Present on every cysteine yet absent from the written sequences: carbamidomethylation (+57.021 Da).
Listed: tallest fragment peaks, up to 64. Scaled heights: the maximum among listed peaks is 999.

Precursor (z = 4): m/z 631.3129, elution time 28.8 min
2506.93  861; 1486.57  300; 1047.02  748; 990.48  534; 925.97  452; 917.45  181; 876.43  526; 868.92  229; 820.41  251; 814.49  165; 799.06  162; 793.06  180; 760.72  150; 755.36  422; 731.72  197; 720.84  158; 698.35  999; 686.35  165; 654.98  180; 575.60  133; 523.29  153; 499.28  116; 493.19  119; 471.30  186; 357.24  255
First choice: GADSVLEVNKADYDACNTKNPIK
Conf.: high, 90%
Modified residues: only the fixed ones
Chemical formula: C106H172N30O39S
Calculated monoisotopic mass: 2521.2119 Da
Mass error: +4.2 ppm
Matched intensity: 56%
Cleavages seen: 8 of 22
Measured neutral mass: 2521.222 Da
Order not fixed by the main ion series: G1-V5, N9-K10, A11-D14, A15-C16, N17-K19, N20-K23
Interpreted peaks:
471.30 → y4
523.29 → y9++
698.35 → y18+++
755.36 → y13++
814.49 → y7
876.43 → y15++
917.45 → y16-NH3++
925.97 → y16++
990.48 → y17++
1047.02 → y18++

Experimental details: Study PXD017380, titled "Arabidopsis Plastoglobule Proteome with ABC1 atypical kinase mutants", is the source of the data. Sample organism: Arabidopsis thaliana. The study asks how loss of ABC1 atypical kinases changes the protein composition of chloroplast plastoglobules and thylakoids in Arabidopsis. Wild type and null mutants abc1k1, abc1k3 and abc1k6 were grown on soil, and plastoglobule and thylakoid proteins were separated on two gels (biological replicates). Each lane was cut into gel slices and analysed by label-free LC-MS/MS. Experimental condition: strain: Col-0; time: 2.5 weeks growth; medium: soil, 16 hour photoperiod. Proteolysis: trypsin. Spectrometer: Q Exactive.